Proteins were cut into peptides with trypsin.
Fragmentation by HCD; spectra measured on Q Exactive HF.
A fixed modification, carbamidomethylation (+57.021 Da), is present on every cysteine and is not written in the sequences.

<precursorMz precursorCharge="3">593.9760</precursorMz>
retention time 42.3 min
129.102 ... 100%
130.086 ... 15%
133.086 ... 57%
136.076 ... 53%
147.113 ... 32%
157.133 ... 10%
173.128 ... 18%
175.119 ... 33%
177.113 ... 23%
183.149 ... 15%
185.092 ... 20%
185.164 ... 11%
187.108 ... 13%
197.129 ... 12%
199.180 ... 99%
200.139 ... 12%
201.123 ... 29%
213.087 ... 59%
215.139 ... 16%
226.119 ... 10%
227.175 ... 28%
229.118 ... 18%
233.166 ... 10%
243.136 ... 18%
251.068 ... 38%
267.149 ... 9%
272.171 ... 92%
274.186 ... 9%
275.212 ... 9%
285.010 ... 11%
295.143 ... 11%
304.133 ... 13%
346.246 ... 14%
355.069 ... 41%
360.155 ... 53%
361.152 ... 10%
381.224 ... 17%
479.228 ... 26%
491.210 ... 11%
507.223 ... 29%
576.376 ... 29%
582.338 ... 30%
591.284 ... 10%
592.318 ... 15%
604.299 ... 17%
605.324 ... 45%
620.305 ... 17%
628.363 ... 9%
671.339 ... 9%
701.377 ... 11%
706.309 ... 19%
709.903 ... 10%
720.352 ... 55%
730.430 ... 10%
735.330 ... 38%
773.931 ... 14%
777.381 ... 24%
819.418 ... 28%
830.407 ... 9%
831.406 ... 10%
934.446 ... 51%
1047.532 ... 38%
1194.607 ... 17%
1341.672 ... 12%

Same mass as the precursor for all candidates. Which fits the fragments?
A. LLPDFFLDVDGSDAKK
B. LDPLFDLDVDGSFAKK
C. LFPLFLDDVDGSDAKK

A (LLPDFFLDVDGSDAKK). b and y ions matched in the spectrum: 13 for A, 7 for B and 7 for C.

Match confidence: 99%
Peak labels: y1-H2O at 129.10, y1-NH3 at 130.09, y1 at 147.11, a2 at 199.18, b2 at 227.18, y2 at 275.21, y3 at 346.25, int(PDF) at 360.16, int(PDFF) at 507.22, y6 at 605.32, int(PDFFL) at 620.31, y12++ at 671.34, y7 at 720.35, y14++ at 777.38, y8 at 819.42, y9 at 934.45, y10 at 1047.53, y11 at 1194.61, y12 at 1341.67